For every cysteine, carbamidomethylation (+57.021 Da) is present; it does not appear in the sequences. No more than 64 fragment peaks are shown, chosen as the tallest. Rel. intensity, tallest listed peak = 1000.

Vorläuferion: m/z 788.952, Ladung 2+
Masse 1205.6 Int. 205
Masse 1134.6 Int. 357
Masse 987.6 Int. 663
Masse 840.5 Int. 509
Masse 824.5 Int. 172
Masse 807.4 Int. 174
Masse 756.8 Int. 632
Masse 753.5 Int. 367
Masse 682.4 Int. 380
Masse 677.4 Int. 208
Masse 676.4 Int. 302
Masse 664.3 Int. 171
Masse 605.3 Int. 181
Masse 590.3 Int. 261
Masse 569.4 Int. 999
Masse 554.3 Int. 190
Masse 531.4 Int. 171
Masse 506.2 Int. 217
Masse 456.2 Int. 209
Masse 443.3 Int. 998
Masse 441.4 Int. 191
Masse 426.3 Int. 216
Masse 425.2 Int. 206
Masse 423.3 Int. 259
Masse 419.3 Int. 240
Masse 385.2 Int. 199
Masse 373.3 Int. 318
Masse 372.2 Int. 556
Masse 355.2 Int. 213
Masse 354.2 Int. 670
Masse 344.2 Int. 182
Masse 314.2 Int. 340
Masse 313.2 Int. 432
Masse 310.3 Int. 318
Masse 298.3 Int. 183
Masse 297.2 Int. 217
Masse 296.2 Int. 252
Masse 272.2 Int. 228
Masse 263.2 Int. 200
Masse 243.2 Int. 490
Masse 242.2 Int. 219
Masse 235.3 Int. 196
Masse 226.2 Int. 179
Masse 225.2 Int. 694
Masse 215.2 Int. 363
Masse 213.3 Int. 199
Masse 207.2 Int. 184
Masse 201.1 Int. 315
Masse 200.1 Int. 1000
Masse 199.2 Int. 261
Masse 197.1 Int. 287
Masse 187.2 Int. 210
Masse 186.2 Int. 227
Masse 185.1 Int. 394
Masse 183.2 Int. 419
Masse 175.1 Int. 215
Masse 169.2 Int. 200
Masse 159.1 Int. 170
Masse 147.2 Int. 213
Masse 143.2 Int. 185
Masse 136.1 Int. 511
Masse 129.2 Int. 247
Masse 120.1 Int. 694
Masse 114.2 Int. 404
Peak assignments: 147.2: y1 +K, 373.3: y3 +LL, 569.4: y5 +PV, 682.4: y6 +L, 753.5: y7 +A, 840.5: y8 +S, 987.6: y9 +F, 1134.6: y10 +F, 1205.6: y11 +A, 243.2: b2 +[+42.0106]-VT, 372.2: b3 +E, 443.3: b4 +A, 590.3: b5 +F, 824.5: b7 +FS, 242.2: y2-H2O, 225.2: b2-H2O, 354.2: b3-H2O, 425.2: b4-H2O, 114.2: a1, 215.2: a2, 344.2: a3, 120.1: imm. F
ID: [+42.0106]-VTEAFFSALPVLLK
Probability: 80%
Runners-up: none of these (20%)
Measured neutral mass: 1575.889 Da

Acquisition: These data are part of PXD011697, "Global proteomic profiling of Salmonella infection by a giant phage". Experimental condition: organism: Salmonella enterica serovar Typhimurium; material: cells; medium: M9CA medium with glucose. The protein sample was treated with trypsin for digestion. Acquired on Orbitrap Fusion Lumos. Expect fragment mass errors of up to 0.5 m/z.